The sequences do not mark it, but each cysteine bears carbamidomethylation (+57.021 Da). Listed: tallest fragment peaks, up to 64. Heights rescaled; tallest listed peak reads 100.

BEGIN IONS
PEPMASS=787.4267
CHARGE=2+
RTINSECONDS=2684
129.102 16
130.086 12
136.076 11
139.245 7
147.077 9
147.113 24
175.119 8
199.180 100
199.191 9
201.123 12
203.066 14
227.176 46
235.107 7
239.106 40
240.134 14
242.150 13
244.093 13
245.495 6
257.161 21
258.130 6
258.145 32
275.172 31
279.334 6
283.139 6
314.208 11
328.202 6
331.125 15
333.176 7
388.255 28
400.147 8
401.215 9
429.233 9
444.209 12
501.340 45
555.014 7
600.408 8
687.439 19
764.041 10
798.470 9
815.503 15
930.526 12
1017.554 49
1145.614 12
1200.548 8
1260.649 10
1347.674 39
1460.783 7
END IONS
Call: LLSDQSDQSVLIQK
ID confidence: very strong, 99%
Formula: C67H116N18O25
Theoretical neutral mass: 1572.8359 Da
Mass error: +1.9 ppm
Bond coverage: 12 of 13
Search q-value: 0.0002
Protein match: Importin-7 (IPO7, O95373)
Location: 188-201
Organism: Homo sapiens
Order taken from the database: none
What each peak is:
* 129.102 = y1-H2O
* 130.086 = y1-NH3
* 147.113 = y1
* 199.180 = a2
* 201.123 = LS internal
* 203.066 = SD internal
* 227.176 = b2
* 242.150 = IQ internal
* 244.093 = DQ internal
* 257.161 = y2-H2O
* 258.145 = y2-NH3
* 275.172 = y2
* 314.208 = b3
* 331.125 = SDQ internal
* 388.255 = y3
* 429.233 = b4
* 444.209 = LSDQ internal
* 501.340 = y4
* 600.408 = y5
* 687.439 = y6
* 798.470 = y7-NH3
* 815.503 = y7
* 930.526 = y8
* 1017.554 = y9
* 1145.614 = y10
* 1260.649 = y11
* 1347.674 = y12

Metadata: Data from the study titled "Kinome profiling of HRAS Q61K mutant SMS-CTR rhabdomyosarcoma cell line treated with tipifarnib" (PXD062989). The biological source of the sample is Homo sapiens. Experimental condition: strain: SMS-CTR; material: rhabdomyosarcoma cell line; genotype: HRAS Q61K mutant; extract: multiplexed kinase inhibitor bead enrichment. The enzyme used for digestion was trypsin. MS instrument: Q Exactive HF | fragmentation: HCD.